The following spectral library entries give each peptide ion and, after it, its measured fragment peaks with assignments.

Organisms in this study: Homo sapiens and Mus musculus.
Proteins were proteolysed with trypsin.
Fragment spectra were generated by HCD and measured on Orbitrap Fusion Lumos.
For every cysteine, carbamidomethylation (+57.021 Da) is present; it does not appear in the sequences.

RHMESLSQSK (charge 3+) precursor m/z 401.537
147.1129 20 y1
147.5874 16 b2++
156.0769 7
173.1286 13 internal SL-CO
178.2796 17
186.1239 7
198.0873 5 internal SQ-H2O
201.1235 15 internal SL
204.1344 44
209.1034 5
213.1079 8 b3++
216.0981 16 internal SQ
216.1344 9 y2-H2O
229.1186 5
233.0958 5 internal ME-CO
234.1451 30 y2
261.0904 7 internal ME
263.6315 12
266.1729 8 a2
277.1409 10 b2-NH3
277.6292 30 b4++
294.1678 100 b2
303.1303 6 internal SQS
307.1478 4
312.1399 16 b5-H2O++
321.1452 18 b5++
344.1934 6 y3-H2O
345.1768 11 y3-NH3
354.6841 7
359.2234 5
362.2033 9 y3
363.6899 8
376.2321 5
387.2172 16
392.7110 6
396.1879 5
397.2133 7 a3
412.1985 5 b7-H2O++
416.2144 9 internal SLSQ
425.2083 29 b3
430.7342 5
431.2271 5 y4-H2O
449.2358 57 y4
452.1888 4
527.3126 9
554.2509 17 b4
562.3194 19 y5
582.2703 6
599.2972 68
613.2871 9 a5
623.2711 14 b5-H2O
631.3409 5 y6-H2O
637.5519 5
637.8032 6
641.2826 34 b5
649.3517 43 y6
656.3191 15
674.3293 8
726.3696 8 a6
754.3657 9 b6
760.3821 9 y7-H2O
778.3940 18 y7
823.3876 8 b7-H2O
841.4003 8 b7
ID confidence: 99%